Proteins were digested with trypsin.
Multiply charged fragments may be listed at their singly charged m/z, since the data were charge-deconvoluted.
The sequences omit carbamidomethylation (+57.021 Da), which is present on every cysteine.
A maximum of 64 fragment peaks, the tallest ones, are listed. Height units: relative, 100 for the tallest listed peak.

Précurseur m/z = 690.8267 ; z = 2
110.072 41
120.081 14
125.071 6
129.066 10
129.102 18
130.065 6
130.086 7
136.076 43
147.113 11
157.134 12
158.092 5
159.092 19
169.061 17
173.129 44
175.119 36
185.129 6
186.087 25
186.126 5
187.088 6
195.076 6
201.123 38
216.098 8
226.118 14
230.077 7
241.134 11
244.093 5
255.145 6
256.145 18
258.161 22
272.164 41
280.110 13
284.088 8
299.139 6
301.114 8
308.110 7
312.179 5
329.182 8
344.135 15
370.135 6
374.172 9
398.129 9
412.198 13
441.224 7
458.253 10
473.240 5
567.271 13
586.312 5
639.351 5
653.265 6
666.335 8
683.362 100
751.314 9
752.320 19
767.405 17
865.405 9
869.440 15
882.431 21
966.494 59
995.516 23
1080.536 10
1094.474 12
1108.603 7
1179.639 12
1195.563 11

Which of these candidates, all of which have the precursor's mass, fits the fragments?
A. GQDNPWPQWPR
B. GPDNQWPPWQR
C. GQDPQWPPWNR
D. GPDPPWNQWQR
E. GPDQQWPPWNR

A
Matching the b and y ions to the spectrum gives 10 for A, 4 for B, 5 for C, 1 for D and 1 for E.

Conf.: very strong, 99%
Peak identities:
a2: 158.092
immonium W: 159.092
b2-NH3: 169.061
y1: 175.119
b2: 186.087
y2-NH3: 255.145
b3-NH3: 284.088
b3: 301.114
b4-NH3: 398.129
int WPQ: 412.198
y3-NH3: 441.224
y3: 458.253
y4: 586.312
y5-NH3: 666.335
y5: 683.362
y6: 869.440
y7: 966.494
y8: 1080.536
y9: 1195.563